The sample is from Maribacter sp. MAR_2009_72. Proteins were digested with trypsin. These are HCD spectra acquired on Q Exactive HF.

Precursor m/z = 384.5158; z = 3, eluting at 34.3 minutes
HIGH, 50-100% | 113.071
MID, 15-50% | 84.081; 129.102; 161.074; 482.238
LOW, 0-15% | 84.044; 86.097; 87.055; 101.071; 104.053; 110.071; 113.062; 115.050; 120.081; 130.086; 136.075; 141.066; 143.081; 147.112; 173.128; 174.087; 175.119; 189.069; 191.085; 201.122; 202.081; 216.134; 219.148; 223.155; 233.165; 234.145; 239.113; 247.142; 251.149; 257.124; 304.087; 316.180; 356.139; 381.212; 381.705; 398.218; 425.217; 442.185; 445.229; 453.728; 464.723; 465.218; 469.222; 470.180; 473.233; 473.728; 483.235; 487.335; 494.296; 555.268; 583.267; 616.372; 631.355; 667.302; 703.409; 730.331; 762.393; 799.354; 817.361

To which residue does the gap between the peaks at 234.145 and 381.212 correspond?
Difference 147.067, in line with phenylalanine (F) (residue mass 147.068).

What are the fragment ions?
| m/z | ion |
|---|---|
| 147.112 | y1 +K |
| 234.145 | y2 +S |
| 381.212 | y3 +F |
| 494.296 | y4 +I |
| 631.355 | y5 +H |
| 316.180 | y5^2+ |
| 762.393 | y6 +M |
| 381.705 | y6^2+ |
| 425.217 | y7^2+ +S |
| 453.728 | y8^2+ +G |
| 482.238 | y9^2+ +G |
| 189.069 | b2 +GM |
| 129.102 | y1-H2O |
| 130.086 | y1-NH3 |
| 216.134 | y2-H2O |
| 473.233 | y9-H2O^2+ |
| 473.728 | y9-NH3^2+ |
| 161.074 | a2 |
| 87.055 | internal GG-CO |
| 115.050 | internal GG |
| 202.081 | internal GGS |
| 223.155 | internal HI-CO |
| 251.149 | internal HI |
| 356.139 | internal SMH |
| 398.218 | internal HIF |
| 469.222 | internal SMHI |
| 84.081 | imm(K-NH3) |
| 86.097 | imm(L/I) |
| 104.053 | imm(M) |
| 110.071 | imm(H) |
| 120.081 | imm(F) |

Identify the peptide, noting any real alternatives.
  GMGGSMHIFSK (near certain)

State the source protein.
Pyruvate dehydrogenase E1 component subunit alpha (pdhA, A0A1H4JLE7, Maribacter dokdonensis), residues 97 to 107 (not unique: other genes encoding it, 1).